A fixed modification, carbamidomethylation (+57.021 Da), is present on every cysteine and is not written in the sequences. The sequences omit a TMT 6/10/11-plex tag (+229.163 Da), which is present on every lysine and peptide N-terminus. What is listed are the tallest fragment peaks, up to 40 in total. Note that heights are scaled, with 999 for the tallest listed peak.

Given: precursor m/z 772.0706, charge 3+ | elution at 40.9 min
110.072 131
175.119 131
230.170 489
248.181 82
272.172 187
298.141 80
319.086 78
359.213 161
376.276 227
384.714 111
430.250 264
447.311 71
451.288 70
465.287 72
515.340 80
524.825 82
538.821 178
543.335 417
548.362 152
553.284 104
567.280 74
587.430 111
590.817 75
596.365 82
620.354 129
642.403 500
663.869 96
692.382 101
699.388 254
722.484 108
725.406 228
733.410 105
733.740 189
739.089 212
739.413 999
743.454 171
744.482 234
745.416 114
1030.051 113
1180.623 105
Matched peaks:
739.413: precursor-H3PO4^3
230.170: whole tag
272.172: y2
538.821: b5^2
175.119: y1
620.354: b6^2
587.430: b1
692.382: b8^2
663.869: b7^2
596.365: y5
465.287: b4^2
Candidates, best first: {"KPNMFYSGPAS(ph)PARPR": "98%"}
Mods: phosphorylation on S11; Intensity explained: 36%; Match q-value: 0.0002; Stretches of unproven order: P2-M4, P9-S11, P12-R14

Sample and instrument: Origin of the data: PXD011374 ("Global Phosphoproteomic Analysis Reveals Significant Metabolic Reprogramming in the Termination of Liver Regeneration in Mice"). The sample was taken from Mus musculus. Sample details: material: liver; extract: phosphopeptides (IMAC enrichment). The digesting enzyme was trypsin. The instrument in this experiment was Q Exactive Plus; ions were fragmented by HCD.